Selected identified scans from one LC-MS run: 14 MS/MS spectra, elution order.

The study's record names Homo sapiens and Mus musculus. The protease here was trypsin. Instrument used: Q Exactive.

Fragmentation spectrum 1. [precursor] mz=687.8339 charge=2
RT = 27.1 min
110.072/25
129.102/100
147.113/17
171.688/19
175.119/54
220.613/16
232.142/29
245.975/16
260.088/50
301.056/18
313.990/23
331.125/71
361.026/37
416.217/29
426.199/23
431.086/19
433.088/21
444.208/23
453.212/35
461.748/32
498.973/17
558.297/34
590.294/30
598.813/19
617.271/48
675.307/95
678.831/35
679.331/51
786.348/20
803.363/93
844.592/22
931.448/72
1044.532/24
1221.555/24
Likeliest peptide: SGDALKQGQEEGR (99%)
Marked peaks:
| m/z | ion |
|---|---|
| 175.12 | y1 |
| 232.14 | y2 |
| 260.09 | b3 |
| 331.13 | b4 |
| 416.22 | a5 |
| 426.20 | b5-H2O |
| 444.21 | b5 |
| 558.30 | y10^2 |
| 675.31 | y6 |
| 678.83 | p-H2O^2 |
| 679.33 | p-NH3^2 |
| 786.35 | y7-NH3 |
| 803.36 | y7 |
| 931.45 | y8 |
| 1044.53 | y9 |

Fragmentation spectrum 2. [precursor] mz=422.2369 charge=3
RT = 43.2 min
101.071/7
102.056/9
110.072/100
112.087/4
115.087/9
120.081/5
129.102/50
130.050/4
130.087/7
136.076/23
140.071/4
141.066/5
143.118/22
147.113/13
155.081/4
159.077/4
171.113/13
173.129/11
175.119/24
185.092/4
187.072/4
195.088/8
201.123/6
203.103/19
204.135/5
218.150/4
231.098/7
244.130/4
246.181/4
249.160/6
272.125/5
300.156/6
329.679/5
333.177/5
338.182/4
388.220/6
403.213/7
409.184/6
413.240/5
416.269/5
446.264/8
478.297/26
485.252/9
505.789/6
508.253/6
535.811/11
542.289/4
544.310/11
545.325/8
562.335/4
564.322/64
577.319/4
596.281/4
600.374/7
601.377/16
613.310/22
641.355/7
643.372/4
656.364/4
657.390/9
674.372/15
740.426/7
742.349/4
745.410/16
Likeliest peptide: HGDVVVVRPMR (99%)
Marked peaks:
| m/z | ion |
|---|---|
| 110.07 | immonium H |
| 112.09 | immonium R-NH3 |
| 175.12 | y1 |
| 195.09 | b2 |
| 272.13 | internal-GDV |
| 403.21 | y3 |
| 409.18 | b4 |
| 413.24 | internal-DVVV |
| 478.30 | y8^2 |
| 508.25 | b5 |
| 535.81 | y9^2 |
| 542.29 | y4-NH3 |
| 564.32 | y10^2 |
| 641.36 | y5-NH3 |
| 740.43 | y6-NH3 |

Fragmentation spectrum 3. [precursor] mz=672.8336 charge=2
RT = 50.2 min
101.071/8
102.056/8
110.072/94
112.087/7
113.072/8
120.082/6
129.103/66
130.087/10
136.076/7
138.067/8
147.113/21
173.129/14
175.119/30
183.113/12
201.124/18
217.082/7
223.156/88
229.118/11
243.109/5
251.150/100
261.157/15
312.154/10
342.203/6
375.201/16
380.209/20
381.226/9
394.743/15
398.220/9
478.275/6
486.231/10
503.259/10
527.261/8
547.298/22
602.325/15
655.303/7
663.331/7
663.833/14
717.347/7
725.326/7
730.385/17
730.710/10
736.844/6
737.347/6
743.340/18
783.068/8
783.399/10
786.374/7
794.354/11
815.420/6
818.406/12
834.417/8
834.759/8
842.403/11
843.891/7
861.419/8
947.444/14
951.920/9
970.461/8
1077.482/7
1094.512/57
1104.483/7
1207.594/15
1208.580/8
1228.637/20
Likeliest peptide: HLFETDVQNNK (99%)
Marked peaks:
| m/z | ion |
|---|---|
| 101.07 | immonium Q |
| 102.06 | immonium E |
| 110.07 | immonium H |
| 120.08 | immonium F |
| 129.10 | y1-H2O |
| 130.09 | y1-NH3 |
| 147.11 | y1 |
| 217.08 | internal-TD |
| 223.16 | a2 |
| 243.11 | internal-QN |
| 251.15 | b2 |
| 261.16 | y2 |
| 375.20 | y3 |
| 380.21 | b3-H2O |
| 398.22 | b3 |
| 486.23 | y4-NH3 |
| 503.26 | y4 |
| 527.26 | b4 |
| 602.33 | y5 |
| 663.83 | p-H2O^2 |
| 717.35 | y6 |
| 725.33 | b6-H2O |
| 743.34 | b6 |
| 818.41 | y7 |
| 842.40 | b7 |
| 947.44 | y8 |
| 970.46 | b8 |
| 1077.48 | y9-NH3 |
| 1094.51 | y9 |
| 1207.59 | y10 |

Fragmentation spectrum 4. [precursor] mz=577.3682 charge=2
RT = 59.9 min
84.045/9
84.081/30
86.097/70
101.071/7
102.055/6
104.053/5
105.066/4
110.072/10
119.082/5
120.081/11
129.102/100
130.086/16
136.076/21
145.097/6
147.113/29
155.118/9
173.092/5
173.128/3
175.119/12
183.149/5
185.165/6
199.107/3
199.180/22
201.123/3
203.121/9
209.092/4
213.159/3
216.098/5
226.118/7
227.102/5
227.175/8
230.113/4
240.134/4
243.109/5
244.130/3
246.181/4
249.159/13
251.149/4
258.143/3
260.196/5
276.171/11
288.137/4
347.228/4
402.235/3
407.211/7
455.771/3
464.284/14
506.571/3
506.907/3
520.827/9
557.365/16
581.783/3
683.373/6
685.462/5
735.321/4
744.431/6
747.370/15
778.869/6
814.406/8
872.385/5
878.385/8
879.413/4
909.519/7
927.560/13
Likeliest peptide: LLNQKPLSLK (99%)
Marked peaks:
| m/z | ion |
|---|---|
| 84.05 | immonium Q-NH3 |
| 84.08 | immonium K-NH3 |
| 86.10 | immonium L/I |
| 101.07 | immonium Q |
| 129.10 | y1-H2O |
| 130.09 | y1-NH3 |
| 147.11 | y1 |
| 199.18 | a2 |
| 227.18 | b2 |
| 260.20 | y2 |
| 347.23 | y3 |
| 455.77 | y8-NH3^2 |
| 464.28 | y8^2 |
| 520.83 | y9^2 |
| 557.37 | y5 |
| 685.46 | y6 |
| 927.56 | y8 |

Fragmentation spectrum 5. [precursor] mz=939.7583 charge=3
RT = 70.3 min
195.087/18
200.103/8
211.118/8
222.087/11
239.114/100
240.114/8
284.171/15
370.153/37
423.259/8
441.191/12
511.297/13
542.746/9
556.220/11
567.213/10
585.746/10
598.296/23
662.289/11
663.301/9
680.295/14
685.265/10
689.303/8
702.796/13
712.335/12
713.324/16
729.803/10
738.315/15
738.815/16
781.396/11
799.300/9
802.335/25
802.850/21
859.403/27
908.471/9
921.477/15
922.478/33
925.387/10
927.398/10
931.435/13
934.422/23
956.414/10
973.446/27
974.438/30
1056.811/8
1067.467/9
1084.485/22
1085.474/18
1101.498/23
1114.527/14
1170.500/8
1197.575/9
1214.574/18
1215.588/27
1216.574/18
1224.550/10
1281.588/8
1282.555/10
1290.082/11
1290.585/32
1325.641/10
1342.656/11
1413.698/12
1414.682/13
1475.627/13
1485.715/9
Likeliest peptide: THMADENKNEYAAQLQNFNGEQHK (99%)
Marked peaks:
| m/z | ion |
|---|---|
| 200.10 | internal-AQ |
| 211.12 | a2 |
| 239.11 | b2 |
| 284.17 | y2 |
| 370.15 | b3 |
| 441.19 | b4 |
| 542.75 | y9-NH3^2 |
| 556.22 | b5 |
| 585.75 | b10^2 |
| 598.30 | y5 |
| 685.27 | b6 |
| 702.80 | b12^2 |
| 712.34 | y6 |
| 729.80 | b13-NH3^2 |
| 738.32 | b13^2 |
| 738.82 | b13^2 M+1 |
| 799.30 | b7 |
| 802.34 | b14^2 |
| 859.40 | y7 |
| 927.40 | b8 |
| 956.41 | y8-NH3 |
| 973.45 | y8 |
| 1084.49 | y9-NH3 |
| 1101.50 | y9 |
| 1170.50 | b10 |
| 1197.58 | y10-NH3 |
| 1214.57 | y10 |
| 1224.55 | y21^2 |
| 1281.59 | y22-NH3^2 |
| 1290.08 | y22^2 |
| 1290.59 | y22^2 M+1 |
| 1325.64 | y11-NH3 |
| 1342.66 | y11 |
| 1413.70 | y12 |
| 1475.63 | b13 |

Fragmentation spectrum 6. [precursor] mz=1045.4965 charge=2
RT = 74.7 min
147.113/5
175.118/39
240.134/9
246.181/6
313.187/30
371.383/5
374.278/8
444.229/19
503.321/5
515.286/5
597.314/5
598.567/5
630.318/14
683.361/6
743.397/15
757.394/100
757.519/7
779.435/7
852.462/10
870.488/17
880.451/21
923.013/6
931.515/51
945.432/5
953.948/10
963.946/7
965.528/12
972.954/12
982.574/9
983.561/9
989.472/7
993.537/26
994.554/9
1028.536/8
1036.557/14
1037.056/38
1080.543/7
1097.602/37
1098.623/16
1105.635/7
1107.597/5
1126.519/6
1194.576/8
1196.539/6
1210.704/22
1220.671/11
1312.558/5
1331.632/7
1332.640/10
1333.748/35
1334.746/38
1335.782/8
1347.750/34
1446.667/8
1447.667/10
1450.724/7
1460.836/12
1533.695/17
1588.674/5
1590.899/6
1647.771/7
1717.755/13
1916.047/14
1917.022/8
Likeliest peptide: LAQMISDHNDADFEEKVK (90%)
Marked peaks:
| m/z | ion |
|---|---|
| 147.11 | y1 |
| 246.18 | y2 |
| 313.19 | b3 |
| 374.28 | y3 |
| 444.23 | b4 |
| 503.32 | y4 |
| 779.44 | y6 |
| 963.95 | b17-NH3^2 |
| 1194.58 | y10 |
| 1196.54 | b11 |
| 1331.63 | y11 |
| 1332.64 | y11 M+1 |
| 1446.67 | y12 |
| 1447.67 | y12 M+1 |
| 1533.70 | y13 |
Probable second peptide in the scan: LDSGKELHINLIPNKQDR, 2+, precursor 1045.57. Ions: y1 175.12, b7 743.40, y6 757.39, y7 870.49, b8 880.45, y8 983.56, b9 993.54, b11 1220.67, b12 1333.75, y11 1347.75, y12 1460.84

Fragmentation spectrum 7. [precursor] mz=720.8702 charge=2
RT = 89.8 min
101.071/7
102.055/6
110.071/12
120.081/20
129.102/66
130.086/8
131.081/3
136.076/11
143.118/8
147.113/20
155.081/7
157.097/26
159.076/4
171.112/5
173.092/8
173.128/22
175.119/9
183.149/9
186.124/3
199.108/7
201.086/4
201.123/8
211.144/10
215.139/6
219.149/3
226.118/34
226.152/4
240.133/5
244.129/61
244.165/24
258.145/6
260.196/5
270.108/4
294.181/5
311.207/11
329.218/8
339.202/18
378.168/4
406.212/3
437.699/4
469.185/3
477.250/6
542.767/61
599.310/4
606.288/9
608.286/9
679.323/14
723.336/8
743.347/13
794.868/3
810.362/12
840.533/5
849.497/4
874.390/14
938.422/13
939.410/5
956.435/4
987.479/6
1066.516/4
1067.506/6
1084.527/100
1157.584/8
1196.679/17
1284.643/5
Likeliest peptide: GVSIPLMHEAMQK (99%)
Marked peaks:
| m/z | ion |
|---|---|
| 101.07 | immonium Q |
| 102.06 | immonium E |
| 110.07 | immonium H |
| 129.10 | a2 |
| 130.09 | y1-NH3 |
| 147.11 | y1 |
| 157.10 | b2 |
| 173.09 | internal-EA-CO |
| 173.13 | internal-SI-CO |
| 183.15 | internal-IP-CO |
| 201.09 | internal-EA |
| 201.12 | internal-SI |
| 211.14 | internal-IP |
| 226.12 | b3-H2O |
| 244.13 | b3 |
| 258.15 | y2-NH3 |
| 339.20 | b4-H2O |
| 406.21 | y3 |
| 437.70 | y7^2 |
| 469.19 | internal-MHEA |
| 477.25 | y4 |
| 542.77 | y9^2 |
| 599.31 | y10^2 |
| 606.29 | y5 |
| 608.29 | internal-PLMHE |
| 679.32 | internal-PLMHEA |
| 743.35 | y6 |
| 874.39 | y7 |
| 987.48 | y8 |
| 1066.52 | y9-H2O |
| 1067.51 | y9-NH3 |
| 1084.53 | y9 |
| 1284.64 | y11 |

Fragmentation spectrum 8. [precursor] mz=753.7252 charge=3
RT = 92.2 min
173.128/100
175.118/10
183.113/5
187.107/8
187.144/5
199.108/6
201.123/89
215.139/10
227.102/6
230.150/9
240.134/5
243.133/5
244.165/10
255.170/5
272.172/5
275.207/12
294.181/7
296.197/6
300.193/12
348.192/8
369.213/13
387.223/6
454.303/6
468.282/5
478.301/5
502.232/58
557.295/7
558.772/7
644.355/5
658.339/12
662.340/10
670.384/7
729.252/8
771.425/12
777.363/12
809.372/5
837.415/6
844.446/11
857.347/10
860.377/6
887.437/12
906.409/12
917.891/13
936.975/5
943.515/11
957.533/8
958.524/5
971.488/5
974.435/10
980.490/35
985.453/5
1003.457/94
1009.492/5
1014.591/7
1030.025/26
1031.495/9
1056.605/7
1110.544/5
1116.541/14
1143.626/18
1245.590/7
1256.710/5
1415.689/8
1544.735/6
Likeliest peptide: SLVSVTKEGLELPEDEEEKK (99%)
Marked peaks:
| m/z | ion |
|---|---|
| 173.13 | a2 |
| 183.11 | b2-H2O |
| 187.11 | internal-VS |
| 199.11 | internal-PE-CO |
| 201.12 | b2 |
| 215.14 | internal-LE-CO |
| 227.10 | internal-PE |
| 230.15 | internal-TK |
| 243.13 | internal-LE |
| 275.21 | y2 |
| 300.19 | b3 |
| 369.21 | b4-H2O |
| 387.22 | b4 |
| 468.28 | b5-H2O |
| 502.23 | y8^2 |
| 558.77 | y9^2 |
| 662.34 | y5 |
| 729.25 | internal-PEDEEE |
| 777.36 | y6 |
| 887.44 | y15^2 |
| 906.41 | y7 |
| 936.98 | y16^2 |
| 971.49 | y17-H2O^2 |
| 980.49 | y17^2 |
| 985.45 | y8-H2O |
| 1003.46 | y8 |
| 1014.59 | b10 |
| 1030.03 | y18^2 |
| 1116.54 | y9 |
| 1143.63 | b11 |
| 1245.59 | y10 |
| 1256.71 | b12 |
| 1415.69 | y12 |
| 1544.74 | y13 |

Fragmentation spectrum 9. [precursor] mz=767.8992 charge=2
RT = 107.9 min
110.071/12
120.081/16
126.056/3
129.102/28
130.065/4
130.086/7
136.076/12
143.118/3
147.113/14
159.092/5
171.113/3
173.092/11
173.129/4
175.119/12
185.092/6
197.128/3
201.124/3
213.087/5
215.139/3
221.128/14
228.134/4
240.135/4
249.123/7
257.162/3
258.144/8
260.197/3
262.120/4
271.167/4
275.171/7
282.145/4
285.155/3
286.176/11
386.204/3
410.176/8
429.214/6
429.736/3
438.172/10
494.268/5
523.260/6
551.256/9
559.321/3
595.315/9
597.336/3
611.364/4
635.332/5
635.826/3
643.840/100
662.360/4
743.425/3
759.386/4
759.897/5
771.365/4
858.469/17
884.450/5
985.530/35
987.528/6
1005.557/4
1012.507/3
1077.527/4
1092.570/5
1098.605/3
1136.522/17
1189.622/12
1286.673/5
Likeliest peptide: TFPPSFPSGTIQQK (90%)
Marked peaks:
| m/z | ion |
|---|---|
| 120.08 | immonium F |
| 129.10 | y1-H2O |
| 130.09 | y1-NH3 |
| 147.11 | y1 |
| 185.09 | internal-PS |
| 197.13 | internal-TI-H2O |
| 215.14 | internal-TI |
| 221.13 | a2 |
| 249.12 | b2 |
| 257.16 | y2-H2O |
| 258.14 | y2-NH3 |
| 275.17 | y2 |
| 282.15 | internal-PPS |
| 386.20 | y3-NH3 |
| 429.21 | internal-FPPS |
| 429.74 | y8^2 |
| 494.27 | y9-H2O^2 |
| 595.32 | y11^2 |
| 635.33 | y12-NH3^2 |
| 643.84 | y12^2 |
| 759.39 | p-NH3^2 |
| 858.47 | y8 |
| 987.53 | y9-H2O |
| 1092.57 | y10 |
| 1189.62 | y11 |
| 1286.67 | y12 |

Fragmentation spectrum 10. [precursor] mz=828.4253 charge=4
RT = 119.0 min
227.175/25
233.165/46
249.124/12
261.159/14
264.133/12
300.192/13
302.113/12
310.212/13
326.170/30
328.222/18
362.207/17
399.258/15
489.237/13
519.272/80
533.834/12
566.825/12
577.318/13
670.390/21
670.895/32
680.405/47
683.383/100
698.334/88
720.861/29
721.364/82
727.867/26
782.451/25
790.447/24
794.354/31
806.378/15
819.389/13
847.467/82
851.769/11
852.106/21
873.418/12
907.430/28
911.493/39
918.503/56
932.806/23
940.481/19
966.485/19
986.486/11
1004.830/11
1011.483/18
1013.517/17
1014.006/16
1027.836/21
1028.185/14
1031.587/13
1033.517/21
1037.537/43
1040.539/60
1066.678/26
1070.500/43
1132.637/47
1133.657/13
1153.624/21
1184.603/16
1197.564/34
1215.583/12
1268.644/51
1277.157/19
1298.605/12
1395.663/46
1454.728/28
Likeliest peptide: VLSNTGWGQTQIKQDTVWDIEEVPRPEGK (99%)
Marked peaks:
| m/z | ion |
|---|---|
| 300.19 | b3 |
| 326.17 | internal-EVP |
| 577.32 | y10^2 |
| 683.38 | y6 |
| 727.87 | y12^2 |
| 782.45 | y7 |
| 851.77 | y22^3 |
| 852.11 | y22^3 M+1 |
| 911.49 | y8 |
| 932.81 | y24^3 |
| 966.49 | y25^3 |
| 1013.52 | y17^2 |
| 1033.52 | y27^3 |
| 1040.54 | y9 |
| 1153.62 | y10 |
| 1184.60 | y20^2 |
| 1268.64 | y11 |
| 1277.16 | y22^2 |
| 1454.73 | y12 |

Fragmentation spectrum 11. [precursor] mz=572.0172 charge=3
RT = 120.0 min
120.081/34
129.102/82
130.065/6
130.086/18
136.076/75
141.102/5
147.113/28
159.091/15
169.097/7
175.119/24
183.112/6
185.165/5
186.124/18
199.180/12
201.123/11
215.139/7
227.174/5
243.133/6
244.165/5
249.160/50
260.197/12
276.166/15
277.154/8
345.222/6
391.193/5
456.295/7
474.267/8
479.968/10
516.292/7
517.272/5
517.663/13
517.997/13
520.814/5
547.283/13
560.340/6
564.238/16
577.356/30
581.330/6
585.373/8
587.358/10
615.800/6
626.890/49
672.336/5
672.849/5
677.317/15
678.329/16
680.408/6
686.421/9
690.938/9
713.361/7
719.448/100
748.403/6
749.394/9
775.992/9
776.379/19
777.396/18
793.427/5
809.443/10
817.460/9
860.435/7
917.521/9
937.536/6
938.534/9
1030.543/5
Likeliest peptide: YLGKVLELVLRSPAR (99%)
Marked peaks:
| m/z | ion |
|---|---|
| 136.08 | immonium Y |
| 175.12 | y1 |
| 249.16 | a2 |
| 277.15 | b2 |
| 456.30 | y8^2 |
| 479.97 | y13^3 |
| 517.66 | y14^3 |
| 518.00 | y14^3 M+1 |
| 520.81 | y9^2 |
| 577.36 | y10^2 |
| 626.89 | y11^2 |
| 686.42 | b12^2 |
| 690.94 | y12^2 |
| 719.45 | y13^2 |
| 775.99 | y14^2 |
Probable second peptide in the scan: RYDEIVKEVSAYIK, 3+, precursor 571.65. Ions: y1 147.11, y2 260.20, b4 564.24, y5 581.33, y7 809.44, y8 937.54

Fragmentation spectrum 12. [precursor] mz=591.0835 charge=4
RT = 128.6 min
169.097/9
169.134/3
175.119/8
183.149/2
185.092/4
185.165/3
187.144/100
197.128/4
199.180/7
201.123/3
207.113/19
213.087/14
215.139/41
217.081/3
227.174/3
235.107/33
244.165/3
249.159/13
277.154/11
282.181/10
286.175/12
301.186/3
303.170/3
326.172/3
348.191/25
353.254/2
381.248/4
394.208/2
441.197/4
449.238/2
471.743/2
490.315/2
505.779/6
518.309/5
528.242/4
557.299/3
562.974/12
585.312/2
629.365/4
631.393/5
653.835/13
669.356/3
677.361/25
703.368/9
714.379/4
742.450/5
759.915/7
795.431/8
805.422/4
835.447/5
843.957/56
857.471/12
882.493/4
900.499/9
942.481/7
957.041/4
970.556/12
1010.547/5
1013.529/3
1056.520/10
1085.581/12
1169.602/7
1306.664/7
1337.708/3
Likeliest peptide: TLAYLLPAIVHINHQPYLER (99%)
Marked peaks:
| m/z | ion |
|---|---|
| 169.10 | internal-PA |
| 175.12 | y1 |
| 187.14 | a2 |
| 197.13 | b2-H2O |
| 199.18 | internal-LL-CO |
| 207.11 | internal-AY-CO |
| 215.14 | b2 |
| 227.17 | internal-LL |
| 235.11 | internal-AY |
| 249.16 | internal-YL-CO |
| 277.15 | internal-YL |
| 282.18 | internal-LPA |
| 286.18 | b3 |
| 348.19 | internal-LAY |
| 381.25 | internal-PAIV |
| 394.21 | y6-H2O^2 |
| 449.24 | b4 |
| 471.74 | y7^2 |
| 518.31 | internal-PAIVH |
| 562.97 | y14^3 |
| 585.31 | y9^2 |
| 631.39 | internal-PAIVHI |
| 653.84 | y10^2 |
| 677.36 | y5 |
| 703.37 | y11^2 |
| 759.92 | y12^2 |
| 795.43 | y13^2 |
| 805.42 | y6 |
| 835.45 | y14-NH3^2 |
| 843.96 | y14^2 |
| 882.49 | b16-H2O^2 |
| 900.50 | y15^2 |
| 942.48 | y7 |
| 957.04 | y16^2 |
| 1056.52 | y8 |
| 1085.58 | b19-NH3^2 |
| 1169.60 | y9 |
| 1306.66 | y10 |

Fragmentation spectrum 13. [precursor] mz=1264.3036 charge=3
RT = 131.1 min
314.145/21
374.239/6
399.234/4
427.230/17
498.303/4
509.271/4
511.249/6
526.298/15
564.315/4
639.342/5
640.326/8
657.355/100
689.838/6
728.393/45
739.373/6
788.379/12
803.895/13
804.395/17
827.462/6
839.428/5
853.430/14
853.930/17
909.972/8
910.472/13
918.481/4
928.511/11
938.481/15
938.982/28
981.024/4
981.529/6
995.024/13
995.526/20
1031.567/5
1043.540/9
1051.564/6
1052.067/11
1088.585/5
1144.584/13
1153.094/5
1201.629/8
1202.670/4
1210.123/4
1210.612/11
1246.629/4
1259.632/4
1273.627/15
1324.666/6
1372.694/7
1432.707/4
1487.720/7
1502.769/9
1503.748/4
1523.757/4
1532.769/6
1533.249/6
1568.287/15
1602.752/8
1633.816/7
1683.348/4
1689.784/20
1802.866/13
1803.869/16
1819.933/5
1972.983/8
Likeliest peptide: GQQLVMMPNKHNVEVLGILSDDVETDTVAPGENLK (99%)
Marked peaks:
| m/z | ion |
|---|---|
| 314.15 | b3 |
| 374.24 | y3 |
| 399.23 | a4 |
| 427.23 | b4 |
| 498.30 | a5 |
| 509.27 | b5-NH3 |
| 511.25 | internal-PGENL |
| 526.30 | b5 |
| 639.34 | y6-H2O |
| 640.33 | y6-NH3 |
| 657.36 | y6 |
| 689.84 | b12^2 |
| 728.39 | y7 |
| 739.37 | b13^2 |
| 788.38 | b7 |
| 803.90 | b14^2 |
| 804.40 | b14^2 M+1 |
| 827.46 | y8 |
| 853.43 | b15^2 |
| 853.93 | b15^2 M+1 |
| 909.97 | b16^2 |
| 910.47 | b16^2 M+1 |
| 928.51 | y9 |
| 938.48 | b17^2 |
| 938.98 | b17^2 M+1 |
| 995.02 | b18^2 |
| 995.53 | b18^2 M+1 |
| 1043.54 | y10 |
| 1051.56 | b19^2 |
| 1052.07 | b19^2 M+1 |
| 1144.58 | y11 |
| 1246.63 | b11-H2O |
| 1259.63 | b23^2 |
| 1273.63 | y12 |
| 1372.69 | y13 |
| 1487.72 | y14 |
| 1523.76 | b28-NH3^2 |
| 1602.75 | y15 |
| 1689.78 | y16 |
| 1802.87 | y17 |
| 1803.87 | y17 M+1 |
| 1972.98 | y19 |

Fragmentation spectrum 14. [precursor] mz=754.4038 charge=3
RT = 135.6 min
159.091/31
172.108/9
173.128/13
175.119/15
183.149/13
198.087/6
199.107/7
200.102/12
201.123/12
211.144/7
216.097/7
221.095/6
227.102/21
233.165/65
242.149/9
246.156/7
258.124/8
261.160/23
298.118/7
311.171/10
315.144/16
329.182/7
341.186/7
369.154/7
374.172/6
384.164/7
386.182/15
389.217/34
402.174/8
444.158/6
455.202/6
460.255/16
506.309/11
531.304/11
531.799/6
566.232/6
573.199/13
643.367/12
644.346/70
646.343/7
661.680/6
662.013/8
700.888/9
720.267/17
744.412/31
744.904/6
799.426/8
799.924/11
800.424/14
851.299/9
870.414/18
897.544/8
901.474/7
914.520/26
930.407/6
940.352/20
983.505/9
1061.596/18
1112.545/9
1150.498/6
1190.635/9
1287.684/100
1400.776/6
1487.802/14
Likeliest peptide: FIQAWQSLPEFGITHFIAR (99%)
Marked peaks:
| m/z | ion |
|---|---|
| 159.09 | immonium W |
| 172.11 | internal-QA-CO |
| 173.13 | internal-SL-CO |
| 175.12 | y1 |
| 183.15 | internal-LP-CO |
| 198.09 | internal-QS-H2O |
| 199.11 | internal-PE-CO |
| 200.10 | internal-QA |
| 201.12 | internal-SL |
| 211.14 | internal-LP |
| 216.10 | internal-QS |
| 227.10 | internal-PE |
| 233.17 | a2 |
| 242.15 | internal-IQ |
| 246.16 | y2 |
| 258.12 | internal-AW |
| 261.16 | b2 |
| 311.17 | internal-QSL-H2O |
| 315.14 | internal-WQ |
| 329.18 | internal-QSL |
| 374.17 | internal-PEF |
| 384.16 | internal-WQS-H2O |
| 386.18 | internal-QAW |
| 389.22 | b3 |
| 402.17 | internal-WQS |
| 460.26 | b4 |
| 506.31 | y4 |
| 531.30 | y9^2 |
| 643.37 | y5 |
| 644.35 | y11^2 |
| 700.89 | y12^2 |
| 744.41 | y6 |
| 799.43 | y14-H2O^2 |
| 799.92 | y14-NH3^2 |
| 800.42 | y14-NH3^2 M+1 |
| 901.47 | y15^2 |
| 914.52 | y8 |
| 1061.60 | y9 |
| 1190.64 | y10 |
| 1287.68 | y11 |
| 1400.78 | y12 |
| 1487.80 | y13 |